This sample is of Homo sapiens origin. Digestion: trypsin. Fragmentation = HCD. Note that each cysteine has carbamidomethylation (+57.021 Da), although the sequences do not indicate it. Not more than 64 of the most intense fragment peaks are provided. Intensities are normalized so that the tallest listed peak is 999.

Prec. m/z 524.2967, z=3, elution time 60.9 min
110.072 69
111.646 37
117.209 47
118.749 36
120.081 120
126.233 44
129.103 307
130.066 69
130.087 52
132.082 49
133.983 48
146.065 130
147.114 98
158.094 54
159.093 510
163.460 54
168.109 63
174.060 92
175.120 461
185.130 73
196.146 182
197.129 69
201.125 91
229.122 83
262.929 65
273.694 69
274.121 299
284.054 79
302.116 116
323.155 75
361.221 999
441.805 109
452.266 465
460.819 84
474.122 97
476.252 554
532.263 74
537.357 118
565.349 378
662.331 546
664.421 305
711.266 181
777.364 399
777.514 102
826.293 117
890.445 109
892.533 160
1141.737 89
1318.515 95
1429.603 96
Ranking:
  QLARLVLDWDSVR: 99%
Modified residues: none
Chemical formula: C70H115N21O20
Monoisotopic mass: 1569.8627 Da
Explained intensity: 66%
Taxon: Homo sapiens
Measured neutral mass: 1569.868 Da
Peak identities: 175.120: y1 | 361.221: y3 | 476.252: y4 | 662.331: y5 | 777.364: y6 | 890.445: y7 | 158.094: y1-NH3 | 323.155: y5-NH3++ | 452.266: b4-NH3 | 565.349: b5-NH3 | 664.421: b6-NH3 | 892.533: b8-NH3 | 185.130: int LA | 201.125: int LD-CO | 229.122: int LD | 274.121: int DW-CO | 302.116: int DW | 159.093: imm W